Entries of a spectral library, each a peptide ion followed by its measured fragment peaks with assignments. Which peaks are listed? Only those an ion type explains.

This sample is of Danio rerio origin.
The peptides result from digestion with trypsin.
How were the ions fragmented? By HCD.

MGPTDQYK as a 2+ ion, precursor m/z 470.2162
(101.0711, 396) <immonium Q>
(104.0531, 10000) <immonium M>
(127.0868, 1284) <internal-GP-CO>
(129.1025, 3193) <y1-H2O>
(130.0865, 2522) <y1-NH3>
(136.0759, 1366) <immonium Y>
(147.1131, 3628) <y1>
(155.0818, 690) <internal-GP>
(161.0746, 1128) <a2>
(171.1132, 634) <internal-PT-CO>
(189.0696, 1514) <b2>
(199.1082, 456) <internal-PT>
(244.0932, 688) <internal-DQ>
(256.1300, 381) <internal-GPT>
(310.1764, 1294) <y2>
(314.1353, 637) <internal-PTD>
(345.1407, 463) <internal-TDQ>
(371.1562, 440) <internal-GPTD>
(376.1853, 5918) <y6 2+>
(395.6908, 767) <y7-H2O 2+>
(420.2251, 672) <y3-H2O>
(421.2082, 908) <y3-NH3>
(438.2355, 1109) <y3>
(442.1933, 870) <internal-PTDQ>
(553.2626, 2457) <y4>
(605.2566, 446) <internal-PTDQY>
(636.2990, 404) <y5-H2O>
(654.3105, 5684) <y5>
(751.3634, 3108) <y6>
(790.3765, 541) <y7-H2O>
(808.3851, 7832) <y7>
ID confidence: 99%